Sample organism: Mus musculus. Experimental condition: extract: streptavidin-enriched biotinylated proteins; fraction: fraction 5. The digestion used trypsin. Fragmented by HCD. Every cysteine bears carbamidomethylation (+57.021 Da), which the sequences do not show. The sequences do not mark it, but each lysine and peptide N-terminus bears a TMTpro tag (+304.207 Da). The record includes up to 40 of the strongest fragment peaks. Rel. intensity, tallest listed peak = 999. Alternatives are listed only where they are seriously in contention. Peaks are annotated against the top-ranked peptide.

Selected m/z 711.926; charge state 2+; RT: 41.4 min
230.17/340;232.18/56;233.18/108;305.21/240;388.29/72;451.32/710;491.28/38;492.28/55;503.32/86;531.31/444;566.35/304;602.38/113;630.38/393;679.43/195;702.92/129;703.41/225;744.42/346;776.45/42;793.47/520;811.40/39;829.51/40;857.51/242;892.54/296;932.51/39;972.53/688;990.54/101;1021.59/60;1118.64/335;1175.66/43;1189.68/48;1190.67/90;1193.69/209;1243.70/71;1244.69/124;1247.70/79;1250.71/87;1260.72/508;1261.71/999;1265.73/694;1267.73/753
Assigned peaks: whole tag 305.21; y1 451.32; a2 503.32; b2 531.31; y2 566.35; a3 602.38; b3 630.38; y3 679.43; precursor-H2O²⁺ 702.92; precursor-NH3²⁺ 703.41; b4 744.42; y4-NH3 776.45; y4 793.47; a5 829.51; b5 857.51; y5 892.54; b6 972.53; y6 1021.59
Sequences that fit:
* PEVNLDK (confident, 99%)
Modified residues: only the fixed ones | Formula: C51[13C]14H109N11[15N]4O19 | Calculated mass: 1421.8375 Da | From protein: Versican core protein (Vcan, Q62059) | Position in protein: 2073-2079 | Protein's organism: Mus musculus | Observed mass: 1421.837 Da